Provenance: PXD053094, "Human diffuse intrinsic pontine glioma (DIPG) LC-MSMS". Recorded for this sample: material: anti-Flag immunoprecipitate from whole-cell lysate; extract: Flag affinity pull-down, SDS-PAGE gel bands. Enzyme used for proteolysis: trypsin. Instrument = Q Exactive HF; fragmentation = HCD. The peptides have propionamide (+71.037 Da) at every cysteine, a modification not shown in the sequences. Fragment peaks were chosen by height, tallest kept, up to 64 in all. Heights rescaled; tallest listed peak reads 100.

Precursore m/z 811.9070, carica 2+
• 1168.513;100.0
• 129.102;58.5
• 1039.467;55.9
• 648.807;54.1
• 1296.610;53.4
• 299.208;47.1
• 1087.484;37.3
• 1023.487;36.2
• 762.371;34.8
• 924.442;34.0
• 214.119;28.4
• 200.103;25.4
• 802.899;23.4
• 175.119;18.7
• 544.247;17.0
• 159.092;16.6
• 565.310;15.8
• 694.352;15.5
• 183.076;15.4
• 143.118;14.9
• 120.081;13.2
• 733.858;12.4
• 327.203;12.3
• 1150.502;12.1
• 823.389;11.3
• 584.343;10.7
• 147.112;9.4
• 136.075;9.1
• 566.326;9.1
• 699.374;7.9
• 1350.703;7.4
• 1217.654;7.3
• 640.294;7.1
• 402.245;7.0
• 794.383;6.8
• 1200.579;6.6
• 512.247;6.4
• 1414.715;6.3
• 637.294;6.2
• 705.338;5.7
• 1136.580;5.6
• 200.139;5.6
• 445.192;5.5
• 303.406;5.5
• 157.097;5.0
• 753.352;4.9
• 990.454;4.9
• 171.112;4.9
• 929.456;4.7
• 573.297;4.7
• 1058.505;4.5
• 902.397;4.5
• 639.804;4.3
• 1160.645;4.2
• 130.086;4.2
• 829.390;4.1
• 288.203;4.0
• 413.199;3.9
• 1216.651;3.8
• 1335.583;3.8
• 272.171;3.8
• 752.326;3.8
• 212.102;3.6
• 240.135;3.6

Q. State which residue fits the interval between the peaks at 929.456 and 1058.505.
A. That is a gap of 129.049, so it matches glutamate (E) (residue mass 129.043).

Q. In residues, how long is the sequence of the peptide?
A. Length: 14 residues.

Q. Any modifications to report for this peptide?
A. None to report.

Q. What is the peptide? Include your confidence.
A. {"VGGIKEDTEEYNLR": 0.99}

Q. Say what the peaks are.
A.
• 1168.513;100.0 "y9"
• 129.102;58.5 "a2"
• 1039.467;55.9 "y8"
• 648.807;54.1 "y10 2+"
• 1296.610;53.4 "y10"
• 299.208;47.1 "a4"
• 1087.484;37.3 "n/a"
• 1023.487;36.2 "n/a"
• 762.371;34.8 "y13 2+"
• 924.442;34.0 "y7"
• 214.119;28.4 "b3"
• 200.103;25.4 "n/a"
• 802.899;23.4 "precursor-H2O 2+"
• 175.119;18.7 "y1"
• 544.247;17.0 "n/a"
• 159.092;16.6 "n/a"
• 565.310;15.8 "y4"
• 694.352;15.5 "y5"
• 183.076;15.4 "n/a"
• 143.118;14.9 "internal-GI-CO"
• 120.081;13.2 "n/a"
• 733.858;12.4 "y12 2+"
• 327.203;12.3 "b4"
• 1150.502;12.1 "y9-H2O"
• 823.389;11.3 "y6"
• 584.343;10.7 "b6"
• 147.112;9.4 "n/a"
• 136.075;9.1 "imm(Y)"
• 566.326;9.1 "b6-H2O"
• 699.374;7.9 "b7"
• 1350.703;7.4 "n/a"
• 1217.654;7.3 "n/a"
• 640.294;7.1 "y10-NH3 2+"
• 402.245;7.0 "y3"
• 794.383;6.8 "n/a"
• 1200.579;6.6 "n/a"
• 512.247;6.4 "n/a"
• 1414.715;6.3 "n/a"
• 637.294;6.2 "n/a"
• 705.338;5.7 "n/a"
• 1136.580;5.6 "n/a"
• 200.139;5.6 "n/a"
• 445.192;5.5 "n/a"
• 303.406;5.5 "n/a"
• 157.097;5.0 "b2"
• 753.352;4.9 "n/a"
• 990.454;4.9 "n/a"
• 171.112;4.9 "internal-GI"
• 929.456;4.7 "b9"
• 573.297;4.7 "n/a"
• 1058.505;4.5 "b10"
• 902.397;4.5 "n/a"
• 639.804;4.3 "y10-H2O 2+"
• 1160.645;4.2 "n/a"
• 130.086;4.2 "n/a"
• 829.390;4.1 "n/a"
• 288.203;4.0 "y2"
• 413.199;3.9 "n/a"
• 1216.651;3.8 "n/a"
• 1335.583;3.8 "n/a"
• 272.171;3.8 "n/a"
• 752.326;3.8 "n/a"
• 212.102;3.6 "n/a"
• 240.135;3.6 "n/a"

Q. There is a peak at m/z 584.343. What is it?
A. m/z 584.343 is due to b6, that is, the first 6 residues (VGGIKE), charge 1+.